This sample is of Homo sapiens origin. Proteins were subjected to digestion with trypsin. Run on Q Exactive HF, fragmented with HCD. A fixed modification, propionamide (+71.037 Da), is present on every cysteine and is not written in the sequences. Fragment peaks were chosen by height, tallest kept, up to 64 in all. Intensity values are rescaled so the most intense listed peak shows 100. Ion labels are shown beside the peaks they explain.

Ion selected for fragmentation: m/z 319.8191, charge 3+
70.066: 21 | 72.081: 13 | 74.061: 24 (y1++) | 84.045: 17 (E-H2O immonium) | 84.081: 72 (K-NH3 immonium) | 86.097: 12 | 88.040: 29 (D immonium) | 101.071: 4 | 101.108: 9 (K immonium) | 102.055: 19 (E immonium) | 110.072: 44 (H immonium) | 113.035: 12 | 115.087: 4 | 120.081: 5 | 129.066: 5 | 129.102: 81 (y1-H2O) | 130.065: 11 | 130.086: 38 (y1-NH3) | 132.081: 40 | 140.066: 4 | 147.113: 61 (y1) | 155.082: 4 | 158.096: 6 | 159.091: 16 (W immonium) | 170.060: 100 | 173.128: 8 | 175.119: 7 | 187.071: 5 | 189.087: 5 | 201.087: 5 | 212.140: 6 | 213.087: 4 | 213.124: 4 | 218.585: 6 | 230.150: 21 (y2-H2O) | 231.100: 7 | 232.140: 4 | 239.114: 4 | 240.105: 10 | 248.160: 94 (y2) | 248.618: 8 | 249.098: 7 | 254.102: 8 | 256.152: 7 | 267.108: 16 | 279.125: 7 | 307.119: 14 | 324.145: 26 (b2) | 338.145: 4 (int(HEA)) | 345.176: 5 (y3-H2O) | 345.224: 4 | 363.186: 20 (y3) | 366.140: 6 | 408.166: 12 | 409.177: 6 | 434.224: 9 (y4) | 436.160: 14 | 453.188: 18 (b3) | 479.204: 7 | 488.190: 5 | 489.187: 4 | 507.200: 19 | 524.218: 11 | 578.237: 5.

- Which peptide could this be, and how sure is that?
  WHEAADTK (99%)

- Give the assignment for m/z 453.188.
  The m/z 453.188 peak is b3, meaning the first 3 residues (WHE), charge 1+.